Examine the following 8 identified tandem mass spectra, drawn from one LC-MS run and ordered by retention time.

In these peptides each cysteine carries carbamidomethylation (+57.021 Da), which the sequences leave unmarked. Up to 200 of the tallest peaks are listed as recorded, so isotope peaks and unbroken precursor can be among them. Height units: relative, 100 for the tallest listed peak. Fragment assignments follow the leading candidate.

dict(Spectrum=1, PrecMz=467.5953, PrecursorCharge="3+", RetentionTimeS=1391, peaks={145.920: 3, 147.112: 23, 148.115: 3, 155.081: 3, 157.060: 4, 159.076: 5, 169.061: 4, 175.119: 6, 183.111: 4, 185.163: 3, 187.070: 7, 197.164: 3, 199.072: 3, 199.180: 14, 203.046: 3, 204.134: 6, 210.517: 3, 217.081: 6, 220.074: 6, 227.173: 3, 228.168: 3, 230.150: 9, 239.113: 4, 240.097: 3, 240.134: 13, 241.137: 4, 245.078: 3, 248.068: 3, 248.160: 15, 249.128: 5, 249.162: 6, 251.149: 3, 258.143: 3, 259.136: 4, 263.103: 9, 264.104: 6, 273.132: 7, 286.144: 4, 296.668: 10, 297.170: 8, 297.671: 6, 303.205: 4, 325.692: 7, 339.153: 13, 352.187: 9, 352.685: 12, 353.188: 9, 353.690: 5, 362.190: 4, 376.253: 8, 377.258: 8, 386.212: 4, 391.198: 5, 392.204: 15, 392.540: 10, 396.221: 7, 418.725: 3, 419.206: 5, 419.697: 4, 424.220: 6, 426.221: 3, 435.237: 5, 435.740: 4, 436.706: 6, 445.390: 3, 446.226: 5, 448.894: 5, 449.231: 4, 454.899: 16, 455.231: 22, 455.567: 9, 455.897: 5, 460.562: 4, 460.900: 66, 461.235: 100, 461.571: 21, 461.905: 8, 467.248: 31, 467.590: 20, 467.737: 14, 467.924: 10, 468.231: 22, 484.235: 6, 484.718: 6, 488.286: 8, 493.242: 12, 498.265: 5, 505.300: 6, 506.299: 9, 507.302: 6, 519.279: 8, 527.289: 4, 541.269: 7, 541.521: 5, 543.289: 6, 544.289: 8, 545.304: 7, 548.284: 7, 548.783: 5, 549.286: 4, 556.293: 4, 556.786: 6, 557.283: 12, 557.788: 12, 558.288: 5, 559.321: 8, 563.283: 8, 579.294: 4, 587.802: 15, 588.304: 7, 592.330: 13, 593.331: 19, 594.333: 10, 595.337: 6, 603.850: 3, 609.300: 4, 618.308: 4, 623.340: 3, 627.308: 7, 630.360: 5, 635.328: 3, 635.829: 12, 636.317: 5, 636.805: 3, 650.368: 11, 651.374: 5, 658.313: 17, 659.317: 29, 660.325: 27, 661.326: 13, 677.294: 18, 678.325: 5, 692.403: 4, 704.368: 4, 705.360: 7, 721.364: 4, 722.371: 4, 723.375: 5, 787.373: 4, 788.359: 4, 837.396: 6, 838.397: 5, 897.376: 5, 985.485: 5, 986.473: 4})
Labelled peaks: y1+ at 147.11, y1+ isotope at 148.12, a2+ at 199.18, y2+ at 204.13, b2+ at 227.17, y3+ at 303.21, b7++ at 386.21, y12+++ at 392.20, y12+++ isotope at 392.54, y5+ at 488.29, y11++ at 519.28, y6+ at 559.32, y12-NH3++ at 579.29, y12++ at 587.80, y12++ isotope at 588.30, y7+ at 630.36, y13-NH3++ at 635.83
Best candidate: LIHGVNHAAGQVGK
Probability correct: 90%
Elemental formula: C61H101N21O17

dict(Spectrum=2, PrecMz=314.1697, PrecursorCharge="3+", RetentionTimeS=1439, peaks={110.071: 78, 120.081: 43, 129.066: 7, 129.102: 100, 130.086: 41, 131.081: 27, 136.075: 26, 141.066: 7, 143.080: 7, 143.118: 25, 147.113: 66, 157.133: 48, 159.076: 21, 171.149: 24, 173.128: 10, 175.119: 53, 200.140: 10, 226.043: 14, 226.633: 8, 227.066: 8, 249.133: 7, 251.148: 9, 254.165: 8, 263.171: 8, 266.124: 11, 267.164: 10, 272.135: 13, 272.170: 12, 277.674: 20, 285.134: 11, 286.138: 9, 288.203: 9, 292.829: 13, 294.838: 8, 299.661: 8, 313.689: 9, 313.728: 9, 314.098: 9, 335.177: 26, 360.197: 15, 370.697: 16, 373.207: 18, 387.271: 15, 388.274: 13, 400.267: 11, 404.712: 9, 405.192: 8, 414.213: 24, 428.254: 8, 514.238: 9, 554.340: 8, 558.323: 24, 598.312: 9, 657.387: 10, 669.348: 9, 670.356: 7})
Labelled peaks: imm(H) at 110.07, y1-H2O+ at 129.10, y1-NH3+ at 130.09, y1+ at 147.11, a2+ at 173.13, y4++ at 299.66, y5++ at 335.18, y6++ at 370.70, y7++ at 414.21, y4+ at 598.31, y5+ at 669.35, y5+ isotope at 670.36
Best candidate: LSAAHQWK
Probability correct: 99%
Elemental formula: C43H65N13O11

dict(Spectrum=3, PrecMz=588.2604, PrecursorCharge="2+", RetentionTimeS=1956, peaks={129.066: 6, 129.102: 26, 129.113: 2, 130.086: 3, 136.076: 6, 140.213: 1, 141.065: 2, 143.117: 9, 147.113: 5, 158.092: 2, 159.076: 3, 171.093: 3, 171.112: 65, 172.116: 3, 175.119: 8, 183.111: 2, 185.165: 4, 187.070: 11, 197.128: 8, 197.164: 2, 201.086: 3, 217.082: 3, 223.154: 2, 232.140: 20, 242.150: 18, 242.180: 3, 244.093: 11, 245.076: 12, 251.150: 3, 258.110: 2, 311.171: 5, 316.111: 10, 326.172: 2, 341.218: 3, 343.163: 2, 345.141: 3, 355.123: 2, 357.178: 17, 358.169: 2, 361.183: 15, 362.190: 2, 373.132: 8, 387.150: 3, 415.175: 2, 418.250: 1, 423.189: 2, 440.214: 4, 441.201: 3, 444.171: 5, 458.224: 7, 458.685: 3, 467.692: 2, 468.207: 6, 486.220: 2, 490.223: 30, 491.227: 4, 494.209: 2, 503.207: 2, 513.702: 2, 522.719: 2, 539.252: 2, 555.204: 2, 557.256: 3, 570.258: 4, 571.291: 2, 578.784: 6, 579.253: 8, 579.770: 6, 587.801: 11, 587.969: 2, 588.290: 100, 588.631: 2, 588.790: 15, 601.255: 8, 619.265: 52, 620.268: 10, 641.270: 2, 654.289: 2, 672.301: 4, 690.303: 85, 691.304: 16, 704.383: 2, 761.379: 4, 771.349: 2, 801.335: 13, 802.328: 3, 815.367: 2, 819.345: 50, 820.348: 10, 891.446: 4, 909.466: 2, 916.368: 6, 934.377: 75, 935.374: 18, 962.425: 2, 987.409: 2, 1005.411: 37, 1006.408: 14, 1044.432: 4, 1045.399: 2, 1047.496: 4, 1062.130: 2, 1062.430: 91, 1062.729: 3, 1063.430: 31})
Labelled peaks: internal GA at 129.07, imm(R) at 129.11, a2+ at 143.12, y1-NH3+ at 158.09, internal AD-CO at 159.08, b2+ at 171.11, b2+ isotope at 172.12, y1+ at 175.12, internal AD at 187.07, internal EA at 201.09, internal DE-CO at 217.08, y2+ at 232.14, b3+ at 242.15, internal GAD at 244.09, internal DE at 245.08, internal ADE at 316.11, b4+ at 357.18, y3+ at 361.18, internal GADE at 373.13, internal ADEA at 387.15, a5+ at 458.22, y8-H2O++ at 458.69, y8++ at 467.69, b5-H2O+ at 468.21, b5+ at 486.22, y4+ at 490.22, y4+ isotope at 491.23, y9-H2O++ at 494.21, y9++ at 503.21, y10-H2O++ at 522.72, b6-H2O+ at 539.25, b6+ at 557.26, parent-H2O++ at 579.25, y5-H2O+ at 601.26, y5+ at 619.27, y5+ isotope at 620.27, y6-H2O+ at 672.30, y6+ at 690.30, y6+ isotope at 691.30, y7-H2O+ at 801.34, y7-NH3+ at 802.33, y7+ at 819.35, y7+ isotope at 820.35, y8-H2O+ at 916.37, y8+ at 934.38, y8+ isotope at 935.37, y9-H2O+ at 987.41, y9+ at 1005.41, y9+ isotope at 1006.41, y10-H2O+ at 1044.43, y10-NH3+ at 1045.40, y10+ at 1062.43, y10+ isotope at 1063.43
Best candidate: LGADEAEEEGR
Probability correct: 99%
Elemental formula: C46H74N14O22

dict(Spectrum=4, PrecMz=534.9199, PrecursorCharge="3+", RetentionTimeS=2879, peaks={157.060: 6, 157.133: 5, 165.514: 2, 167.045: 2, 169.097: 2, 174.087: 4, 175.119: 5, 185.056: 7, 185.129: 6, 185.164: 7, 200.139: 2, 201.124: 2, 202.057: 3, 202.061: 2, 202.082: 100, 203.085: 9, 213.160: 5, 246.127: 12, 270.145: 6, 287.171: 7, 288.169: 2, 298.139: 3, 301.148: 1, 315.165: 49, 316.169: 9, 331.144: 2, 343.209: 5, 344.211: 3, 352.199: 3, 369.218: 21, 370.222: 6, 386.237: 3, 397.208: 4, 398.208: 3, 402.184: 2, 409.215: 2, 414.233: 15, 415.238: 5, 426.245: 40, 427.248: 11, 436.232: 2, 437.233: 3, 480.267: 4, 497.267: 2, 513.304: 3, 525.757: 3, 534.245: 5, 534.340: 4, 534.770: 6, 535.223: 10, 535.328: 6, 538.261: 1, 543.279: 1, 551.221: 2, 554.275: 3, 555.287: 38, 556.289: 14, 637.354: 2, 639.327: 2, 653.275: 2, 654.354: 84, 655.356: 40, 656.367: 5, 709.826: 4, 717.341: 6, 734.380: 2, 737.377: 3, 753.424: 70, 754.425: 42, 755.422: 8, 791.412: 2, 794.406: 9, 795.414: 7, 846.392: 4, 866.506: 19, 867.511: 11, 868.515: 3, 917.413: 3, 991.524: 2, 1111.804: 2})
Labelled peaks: a2+ at 157.13, y1+ at 175.12, b2+ at 185.13, y4+ at 497.27, y5+ at 554.28, y12++ at 653.28, y13++ at 709.83, y6+ at 717.34, y7+ at 846.39, y8+ at 917.41
Best candidate: IALDSDAAEYGGHQR
Probability correct: 90%
Elemental formula: C67H103N21O25

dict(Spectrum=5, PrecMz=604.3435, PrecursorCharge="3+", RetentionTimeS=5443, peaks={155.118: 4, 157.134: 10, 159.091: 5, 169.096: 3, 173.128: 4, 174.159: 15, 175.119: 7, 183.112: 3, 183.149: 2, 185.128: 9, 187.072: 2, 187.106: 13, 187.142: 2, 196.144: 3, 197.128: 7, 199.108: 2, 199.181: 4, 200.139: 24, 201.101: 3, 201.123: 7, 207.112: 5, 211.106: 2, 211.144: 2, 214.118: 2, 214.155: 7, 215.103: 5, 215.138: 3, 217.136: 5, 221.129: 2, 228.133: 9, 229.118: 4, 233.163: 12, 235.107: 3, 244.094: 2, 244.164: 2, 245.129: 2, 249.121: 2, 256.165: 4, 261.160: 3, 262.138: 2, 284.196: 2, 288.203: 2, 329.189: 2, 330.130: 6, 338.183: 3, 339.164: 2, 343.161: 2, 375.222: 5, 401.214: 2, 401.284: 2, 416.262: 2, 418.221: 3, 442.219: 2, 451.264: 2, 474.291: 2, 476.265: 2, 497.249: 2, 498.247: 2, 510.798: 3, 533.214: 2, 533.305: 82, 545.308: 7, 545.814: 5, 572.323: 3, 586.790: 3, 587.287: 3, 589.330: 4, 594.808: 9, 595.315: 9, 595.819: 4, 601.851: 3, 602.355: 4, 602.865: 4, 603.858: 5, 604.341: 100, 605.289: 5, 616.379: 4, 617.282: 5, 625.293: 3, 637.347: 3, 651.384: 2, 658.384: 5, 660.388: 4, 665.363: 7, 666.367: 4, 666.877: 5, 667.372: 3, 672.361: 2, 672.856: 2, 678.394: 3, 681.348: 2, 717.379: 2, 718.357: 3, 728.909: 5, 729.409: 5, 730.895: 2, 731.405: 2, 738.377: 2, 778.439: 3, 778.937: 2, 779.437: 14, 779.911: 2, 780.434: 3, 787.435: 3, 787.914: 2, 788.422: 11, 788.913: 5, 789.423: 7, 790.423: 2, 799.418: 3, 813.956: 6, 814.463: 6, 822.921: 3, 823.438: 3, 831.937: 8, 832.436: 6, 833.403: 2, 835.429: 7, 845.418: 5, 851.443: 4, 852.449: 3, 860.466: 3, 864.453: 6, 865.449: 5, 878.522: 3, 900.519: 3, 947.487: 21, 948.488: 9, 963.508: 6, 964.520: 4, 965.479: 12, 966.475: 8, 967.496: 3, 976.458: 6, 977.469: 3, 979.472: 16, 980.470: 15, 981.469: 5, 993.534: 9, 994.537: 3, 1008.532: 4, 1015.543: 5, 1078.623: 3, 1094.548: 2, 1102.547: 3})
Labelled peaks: a2+ at 157.13, y1+ at 175.12, b2+ at 185.13, b3+ at 256.17, y2+ at 288.20, y3+ at 416.26, y4+ at 545.31, y9++ at 572.32, y5+ at 658.38, y11++ at 672.36, y12++ at 728.91, y12++ isotope at 729.41, y13++ at 778.44, y13++ isotope at 778.94, y6+ at 787.44, y14++ at 813.96, y14++ isotope at 814.46, y7+ at 900.52, y8+ at 1015.54
Best candidate: ALAVLAEKDLELEQLR
Probability correct: 90%
Elemental formula: C80H139N21O26

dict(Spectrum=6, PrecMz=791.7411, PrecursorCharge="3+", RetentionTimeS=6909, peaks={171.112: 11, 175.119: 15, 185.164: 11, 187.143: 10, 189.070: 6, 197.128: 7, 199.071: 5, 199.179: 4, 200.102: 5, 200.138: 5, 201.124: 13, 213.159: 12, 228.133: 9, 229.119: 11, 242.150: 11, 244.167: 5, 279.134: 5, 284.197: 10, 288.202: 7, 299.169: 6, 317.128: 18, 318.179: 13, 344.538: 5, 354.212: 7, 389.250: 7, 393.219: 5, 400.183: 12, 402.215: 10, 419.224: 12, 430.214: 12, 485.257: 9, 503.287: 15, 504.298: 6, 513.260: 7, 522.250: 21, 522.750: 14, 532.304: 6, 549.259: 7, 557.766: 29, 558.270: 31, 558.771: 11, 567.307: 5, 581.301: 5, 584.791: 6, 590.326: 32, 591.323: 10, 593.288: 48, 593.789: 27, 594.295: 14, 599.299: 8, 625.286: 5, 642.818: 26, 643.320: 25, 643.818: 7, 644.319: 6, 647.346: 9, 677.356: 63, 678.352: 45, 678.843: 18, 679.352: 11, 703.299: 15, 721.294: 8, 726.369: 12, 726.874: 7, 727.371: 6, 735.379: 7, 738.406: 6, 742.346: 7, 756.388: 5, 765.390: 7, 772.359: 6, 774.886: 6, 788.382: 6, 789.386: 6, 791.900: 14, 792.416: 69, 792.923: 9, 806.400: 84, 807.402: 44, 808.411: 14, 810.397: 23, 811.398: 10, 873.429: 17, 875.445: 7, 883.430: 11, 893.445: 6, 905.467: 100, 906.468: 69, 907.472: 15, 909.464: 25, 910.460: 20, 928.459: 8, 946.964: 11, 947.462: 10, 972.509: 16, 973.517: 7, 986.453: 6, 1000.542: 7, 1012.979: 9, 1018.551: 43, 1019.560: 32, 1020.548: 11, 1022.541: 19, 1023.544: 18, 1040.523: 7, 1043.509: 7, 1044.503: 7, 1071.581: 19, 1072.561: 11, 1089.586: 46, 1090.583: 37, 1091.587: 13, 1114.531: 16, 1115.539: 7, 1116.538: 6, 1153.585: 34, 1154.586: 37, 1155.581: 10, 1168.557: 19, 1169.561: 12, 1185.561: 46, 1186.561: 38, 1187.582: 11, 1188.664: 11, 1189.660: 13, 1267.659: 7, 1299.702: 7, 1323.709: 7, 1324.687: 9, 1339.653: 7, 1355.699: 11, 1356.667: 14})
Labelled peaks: y1+ at 175.12, b2+ at 189.07, internal GAA at 200.10, internal LGA at 242.15, internal VAI at 284.20, y2+ at 288.20, internal GQL at 299.17, y3+ at 389.25, y4+ at 503.29, y5+ at 590.33, y6+ at 677.36, y7-H2O+ at 788.38, y7-H2O+ isotope at 789.39, y7+ at 806.40, y7+ isotope at 807.40, y7+ 2nd isotope at 808.41, y8+ at 905.47, y8+ isotope at 906.47, y8+ 2nd isotope at 907.47, y9-H2O+ at 1000.54, y9+ at 1018.55, y9+ isotope at 1019.56, y10-H2O+ at 1071.58, y10-NH3+ at 1072.56, y10+ at 1089.59, y10+ isotope at 1090.58, y10+ 2nd isotope at 1091.59, b12+ at 1114.53, b12+ isotope at 1115.54, b12+ 2nd isotope at 1116.54, b13+ at 1185.56, b13+ isotope at 1186.56, y11+ at 1188.66, y11+ isotope at 1189.66
Best candidate: GMGSGQLQNLGAAVAIVESSNTIR
Probability correct: 99%
Elemental formula: C98H169N31O35S

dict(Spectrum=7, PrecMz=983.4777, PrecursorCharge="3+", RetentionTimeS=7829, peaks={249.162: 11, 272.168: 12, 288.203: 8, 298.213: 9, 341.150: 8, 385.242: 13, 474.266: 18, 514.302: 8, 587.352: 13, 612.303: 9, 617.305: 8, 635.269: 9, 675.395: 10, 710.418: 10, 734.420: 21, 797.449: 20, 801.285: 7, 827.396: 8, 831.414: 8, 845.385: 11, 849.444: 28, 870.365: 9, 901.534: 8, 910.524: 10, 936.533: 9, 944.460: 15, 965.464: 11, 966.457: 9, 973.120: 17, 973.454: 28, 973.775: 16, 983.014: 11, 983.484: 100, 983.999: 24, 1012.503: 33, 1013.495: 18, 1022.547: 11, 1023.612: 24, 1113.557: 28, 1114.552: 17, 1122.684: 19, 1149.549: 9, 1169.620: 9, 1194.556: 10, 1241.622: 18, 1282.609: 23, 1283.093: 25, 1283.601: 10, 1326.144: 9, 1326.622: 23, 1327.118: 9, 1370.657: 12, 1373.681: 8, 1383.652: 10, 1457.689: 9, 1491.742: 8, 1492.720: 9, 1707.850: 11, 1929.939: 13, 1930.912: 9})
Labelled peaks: y2+ at 288.20, b3+ at 298.21, b4+ at 385.24, y4+ at 474.27, y5+ at 587.35, y10-H2O++ at 612.30, y6+ at 734.42, y7+ at 849.44, y16++ at 965.46, parent+++ at 983.48, y8+ at 1012.50, y9+ at 1113.56, y9+ isotope at 1114.55, y10+ at 1241.62, y22++ at 1282.61, y11+ at 1370.66, y12+ at 1457.69, b14+ at 1491.74, y16+ at 1929.94
Best candidate: ALLSPDGVHEPFDLSEQTYDFLGEIR
Probability correct: 99%
Elemental formula: C133H198N32O44

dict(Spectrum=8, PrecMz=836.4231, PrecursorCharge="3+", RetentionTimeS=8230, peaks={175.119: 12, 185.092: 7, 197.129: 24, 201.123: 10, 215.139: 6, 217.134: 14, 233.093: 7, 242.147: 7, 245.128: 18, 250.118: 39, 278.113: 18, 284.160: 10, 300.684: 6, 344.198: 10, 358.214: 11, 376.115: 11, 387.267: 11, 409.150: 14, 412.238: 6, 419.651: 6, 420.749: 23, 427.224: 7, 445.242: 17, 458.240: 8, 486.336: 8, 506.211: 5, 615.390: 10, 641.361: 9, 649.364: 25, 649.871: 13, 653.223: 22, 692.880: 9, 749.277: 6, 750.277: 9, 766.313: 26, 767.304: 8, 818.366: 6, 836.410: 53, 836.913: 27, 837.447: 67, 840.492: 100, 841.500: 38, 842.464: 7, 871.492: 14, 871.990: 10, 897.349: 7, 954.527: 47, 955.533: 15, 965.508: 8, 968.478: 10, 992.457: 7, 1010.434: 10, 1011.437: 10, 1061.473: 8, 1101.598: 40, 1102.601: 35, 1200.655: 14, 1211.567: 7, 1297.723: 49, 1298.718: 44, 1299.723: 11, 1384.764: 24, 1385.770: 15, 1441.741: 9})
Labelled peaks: y1+ at 175.12, internal SP at 185.09, internal PV at 197.13, internal LS at 201.12, internal PF-CO at 217.13, internal PF at 245.13, a2+ at 250.12, b2+ at 278.11, internal SPV at 284.16, internal PVF at 344.20, internal IPF at 358.21, internal MED at 376.12, y3+ at 387.27, b3+ at 409.15, y7-NH3++ at 412.24, y7++ at 420.75, internal PFLS at 445.24, internal PVFN at 458.24, y4+ at 486.34, y5+ at 615.39, internal PFLSPV at 641.36, y11++ at 649.36, y11++ isotope at 649.87, b5+ at 653.22, y12++ at 692.88, b6-NH3+ at 749.28, b6+ at 766.31, y7+ at 840.49, y7+ isotope at 841.50, y15++ at 871.49, y15++ isotope at 871.99, y8+ at 954.53, y8+ isotope at 955.53, b8+ at 1010.43, b8+ isotope at 1011.44, y9+ at 1101.60, y9+ isotope at 1102.60, y10+ at 1200.66, y11+ at 1297.72, y11+ isotope at 1298.72, y11+ 2nd isotope at 1299.72, y12+ at 1384.76, y12+ isotope at 1385.77
Best candidate: NYMEDIPFLSPVFNPQEVLVR
Probability correct: 99%
Elemental formula: C116H175N27O33S

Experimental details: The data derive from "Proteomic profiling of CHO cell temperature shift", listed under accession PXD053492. Organism of origin: Cricetulus griseus. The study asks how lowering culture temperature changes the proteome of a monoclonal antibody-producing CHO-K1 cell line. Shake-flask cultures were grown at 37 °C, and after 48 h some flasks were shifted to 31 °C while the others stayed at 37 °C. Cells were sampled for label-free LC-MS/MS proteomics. Sample conditions: strain: CHO-K1 (monoclonal antibody producing); material: cells; medium: SFM-II; treatment: temperature shift to 31 °C. Digestion protease: trypsin. Acquired on Orbitrap Eclipse with HCD.